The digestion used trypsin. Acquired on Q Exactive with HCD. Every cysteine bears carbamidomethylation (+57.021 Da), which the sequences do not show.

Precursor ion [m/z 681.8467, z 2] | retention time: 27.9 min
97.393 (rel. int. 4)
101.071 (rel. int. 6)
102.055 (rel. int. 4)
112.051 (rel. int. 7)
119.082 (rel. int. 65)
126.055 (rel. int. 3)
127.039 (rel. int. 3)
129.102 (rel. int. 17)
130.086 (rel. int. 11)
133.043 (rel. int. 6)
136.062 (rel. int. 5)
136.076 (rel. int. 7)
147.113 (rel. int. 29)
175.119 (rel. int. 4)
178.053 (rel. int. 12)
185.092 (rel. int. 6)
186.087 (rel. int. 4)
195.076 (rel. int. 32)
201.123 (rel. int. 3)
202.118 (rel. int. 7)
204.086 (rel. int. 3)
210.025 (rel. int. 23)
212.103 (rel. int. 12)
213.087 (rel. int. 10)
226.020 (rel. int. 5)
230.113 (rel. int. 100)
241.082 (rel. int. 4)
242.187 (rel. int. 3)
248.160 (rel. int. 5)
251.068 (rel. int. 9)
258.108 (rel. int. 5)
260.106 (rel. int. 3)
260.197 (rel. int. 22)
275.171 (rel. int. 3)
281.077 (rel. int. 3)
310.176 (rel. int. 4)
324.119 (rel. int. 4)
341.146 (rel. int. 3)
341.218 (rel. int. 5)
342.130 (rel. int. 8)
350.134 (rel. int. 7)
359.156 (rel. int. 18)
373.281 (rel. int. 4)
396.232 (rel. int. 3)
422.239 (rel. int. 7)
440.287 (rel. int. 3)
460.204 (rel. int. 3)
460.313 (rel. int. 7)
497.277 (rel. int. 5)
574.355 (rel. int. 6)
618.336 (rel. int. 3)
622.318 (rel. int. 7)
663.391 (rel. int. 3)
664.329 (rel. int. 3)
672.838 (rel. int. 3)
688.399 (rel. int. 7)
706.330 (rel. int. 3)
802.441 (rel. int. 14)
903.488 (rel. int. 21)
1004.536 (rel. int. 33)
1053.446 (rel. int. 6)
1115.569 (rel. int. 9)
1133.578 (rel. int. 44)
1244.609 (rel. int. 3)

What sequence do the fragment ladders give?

Precursor at m/z 681.8467 and 2+, hence neutral mass 1361.679 Da.

y ladder, read from the C-terminal end, beginning with water plus a proton (19.018):
y1 147.113: +128.095 = K
y2 260.197: +113.084 = L/I
y3 373.281: +113.084 = L/I
y4 460.313: +87.032 = S
y5 574.355: +114.042 = N
y6 688.399: +114.044 = N
y7 802.441: +114.042 = N
y8 903.488: +101.047 = T
y9 1004.536: +101.048 = T
y10 1133.578: +129.042 = E
From the final y ion to the full peptide (MH+): 229.11 = maybe Q + T; order not shown

In the b series, reading runs from the N-terminus and begins at a proton (1.007):
b2 230.113: +229.106 = maybe Q + T; order not shown
b3 359.156: +129.043 = E
b4 460.204: +101.048 = T

That gives <gap 229.106>ETTNNNSLLK; these steps do not settle the rest. L = Leu or Ile.

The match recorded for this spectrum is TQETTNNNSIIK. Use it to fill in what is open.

229.106 Da is TQ, whose residues add up to 229.106.
Calculated mass 1361.679 Da; observed 1361.679 Da.

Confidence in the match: 99%
Fragment assignments:
101.071  immonium Q
102.055  immonium E
129.102  y1-H2O
130.086  y1-NH3
147.113  y1
201.123  internal-SI
202.118  a2
212.103  b2-H2O
213.087  b2-NH3
230.113  b2
242.187  y2-H2O
258.108  internal-QE
260.197  y2
341.146  b3-H2O
342.130  b3-NH3
359.156  b3
373.281  y3
460.204  b4
460.313  y4
574.355  y5
622.318  y11-H2O²⁺
672.838  prec-H2O²⁺
688.399  y6
802.441  y7
903.488  y8
1004.536  y9
1115.569  y10-H2O
1133.578  y10
1244.609  y11-NH3